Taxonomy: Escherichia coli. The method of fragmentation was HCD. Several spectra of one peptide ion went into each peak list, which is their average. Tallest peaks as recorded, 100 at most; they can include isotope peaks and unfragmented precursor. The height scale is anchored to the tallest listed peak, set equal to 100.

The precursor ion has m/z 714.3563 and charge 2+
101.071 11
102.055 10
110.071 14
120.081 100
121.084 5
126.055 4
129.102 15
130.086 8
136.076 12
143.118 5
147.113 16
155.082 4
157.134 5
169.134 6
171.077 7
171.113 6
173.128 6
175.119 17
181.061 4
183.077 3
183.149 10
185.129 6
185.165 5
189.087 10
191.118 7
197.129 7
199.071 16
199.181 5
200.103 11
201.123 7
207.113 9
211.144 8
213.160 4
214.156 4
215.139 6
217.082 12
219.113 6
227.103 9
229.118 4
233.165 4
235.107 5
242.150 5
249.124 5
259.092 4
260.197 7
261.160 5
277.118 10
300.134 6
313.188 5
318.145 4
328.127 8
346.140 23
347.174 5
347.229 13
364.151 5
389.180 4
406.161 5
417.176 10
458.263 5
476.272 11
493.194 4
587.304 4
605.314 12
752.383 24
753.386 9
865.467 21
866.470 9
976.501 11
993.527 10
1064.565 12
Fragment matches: y1 (147.113), y2 (260.197), y3 (347.229), y4 (476.272), y5 (605.314), y6 (752.383), y7 (865.467), y8 (993.527), y9 (1064.565), b2 (217.082), b3 (364.151), y1-H2O (129.102), y1-NH3 (130.086), y4-H2O (458.263), y5-H2O (587.304), y8-NH3 (976.501), b2-H2O (199.071), b3-H2O (346.140), b4-H2O (417.176), a1 (102.055), a2 (189.087), internal-SL-CO (173.128), internal-FA-CO (191.118), internal-AQ (200.103), internal-SL (201.123), internal-SF-CO (207.113), internal-QL-CO (214.156), internal-FA (219.113), internal-LF-CO (233.165), internal-SF (235.107), internal-QL (242.150), internal-FE-CO (249.124), internal-EE (259.092), internal-LF (261.160), internal-FE (277.118), internal-AQL (313.188), internal-FAQ (347.174), internal-FEE (406.161), internal-FEES (493.194), imm Q (101.071), imm F (120.081), imm F 13C (121.084), y6 13C (753.386), y7 13C (866.470)
Rank 1: ESFAQLFEESLK (secure, 99%)
Formula: C65H98N14O22
Cleavages seen: 10 of 11
Protein match: Small ribosomal subunit protein bS1 (rpsA, P0AG67)
Location: 3-14
Taxon: Escherichia coli
Residues whose order the peaks leave open: E1-S2